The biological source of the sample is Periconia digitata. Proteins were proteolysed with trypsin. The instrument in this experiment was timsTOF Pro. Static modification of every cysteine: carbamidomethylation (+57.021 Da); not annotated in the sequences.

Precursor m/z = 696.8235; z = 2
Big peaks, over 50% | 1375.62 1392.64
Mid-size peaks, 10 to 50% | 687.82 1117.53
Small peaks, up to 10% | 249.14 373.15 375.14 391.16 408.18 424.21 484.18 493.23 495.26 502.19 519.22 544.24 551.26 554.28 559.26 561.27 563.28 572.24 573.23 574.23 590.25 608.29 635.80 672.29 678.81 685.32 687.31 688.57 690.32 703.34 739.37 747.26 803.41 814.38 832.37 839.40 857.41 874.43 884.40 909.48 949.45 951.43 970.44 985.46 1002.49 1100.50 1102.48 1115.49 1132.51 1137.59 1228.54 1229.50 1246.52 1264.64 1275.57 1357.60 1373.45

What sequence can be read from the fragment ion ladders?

For precursor m/z 696.8235 and charge 2+: neutral mass 1391.632 Da.

y series | from C-terminus | start H2O + H+ (19.018):
y(n) 424.21: +405.19 = an unassigned stretch
y(n) 561.27: +137.06 = H
y(n) 690.32: +129.05 = E
y(n) 803.41: +113.09 = L/I
y(n) 874.43: +71.02 = A
y(n) 1002.49: +128.06 = Q
y(n) 1117.53: +115.04 = D
Remainder from the last y ion to MH+: 275.11 = tentatively F + Q, or M(+15.99) + Q, order unknown

The b ladder begins at 1.007 (a proton) and is read from the N-terminus:
b(n) 391.16: +390.15 = an unassigned stretch
b(n) 519.22: +128.06 = Q
b(n) 590.25: +71.03 = A
b(n) 703.34: +113.09 = L/I
b(n) 832.37: +129.03 = E
b(n) 1132.51: +300.14 = tentatively H + Y, or N + W, order unknown
Last b ion to MH+ minus water: 242.12 = tentatively E + L/I, or K + N, or N + Q, order unknown

Given the precursor mass, the b ion at 1132.51 and the y ion at 424.21 break bonds that are 163.07 apart: Y

Result: [275.11 Da]DQALEHY[242.12 Da], incomplete where a mass is shown. L is written for L/I.

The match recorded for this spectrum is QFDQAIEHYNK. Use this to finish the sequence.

275.11 Da is QF, whose residues add up to 275.127.
242.12 Da is NK, whose residues add up to 242.138.
Total: 1391.647 Da calculated, 1391.632 Da from the precursor.

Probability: 99%
Assignments: {"373.15": "b3-18", "391.16": "b3", "424.21": "y3", "493.23": "y8-17(2+)", "502.19": "b4-17", "519.22": "b4", "544.24": "y4-17", "559.26": "y9(2+)", "561.27": "y4", "572.24": "b5-18", "573.23": "b5-17", "590.25": "b5", "685.32": "b6-18", "687.82": "parent-18(2+)", "690.32": "y5", "703.34": "b6", "803.41": "y6", "814.38": "b7-18", "832.37": "b7", "857.41": "y7-17", "874.43": "y7", "951.43": "b8-18", "985.46": "y8-17", "1002.49": "y8", "1100.50": "y9-17", "1115.49": "b9-17", "1117.53": "y9", "1132.51": "b9", "1228.54": "b10-18", "1229.50": "b10-17", "1246.52": "b10", "1392.64": "parent"}